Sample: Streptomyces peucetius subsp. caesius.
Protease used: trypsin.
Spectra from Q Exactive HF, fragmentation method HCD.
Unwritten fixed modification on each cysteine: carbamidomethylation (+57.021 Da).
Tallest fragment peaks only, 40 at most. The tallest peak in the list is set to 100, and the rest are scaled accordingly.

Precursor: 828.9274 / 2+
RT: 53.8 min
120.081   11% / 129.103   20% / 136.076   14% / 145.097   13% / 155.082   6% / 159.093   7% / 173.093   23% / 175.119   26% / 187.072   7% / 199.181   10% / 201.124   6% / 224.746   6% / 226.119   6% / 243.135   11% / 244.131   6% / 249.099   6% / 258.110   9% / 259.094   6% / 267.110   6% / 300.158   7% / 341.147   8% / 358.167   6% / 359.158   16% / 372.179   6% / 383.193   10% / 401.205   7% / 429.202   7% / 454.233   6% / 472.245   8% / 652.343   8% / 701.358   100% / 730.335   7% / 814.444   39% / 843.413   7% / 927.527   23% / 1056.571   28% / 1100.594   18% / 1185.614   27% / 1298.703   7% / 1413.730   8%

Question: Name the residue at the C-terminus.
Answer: It is arginine (R).

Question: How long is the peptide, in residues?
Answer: Length: 16 residues.

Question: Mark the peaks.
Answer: y7 (701.358) | y8 (814.444) | y10 (1056.571) | y11 (1185.614) | y1 (175.119) | y9 (927.527) | b2 (173.093) | b4 (359.158) | a2 (145.097) | int LE (243.135) | int AAD (258.110) | b5 (472.245) | y13 (1413.730) | b4-H2O (341.147) | b7 (730.335) | int AD (187.072) | b8 (843.413) | int ADL (300.158) | y12 (1298.703) | int ADLE (429.202) | b5-H2O (454.233) | int LEE (372.179) | b3 (244.131) | b2-H2O (155.082) | b3-H2O (226.119) | int EE (259.094)

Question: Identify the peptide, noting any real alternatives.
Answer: TAADLEELLPAASAER
Assignment confidence: 99%
Runners-up: none close

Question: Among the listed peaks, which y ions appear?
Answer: y1, y7, y8, y9, y10, y11, y12 and y13.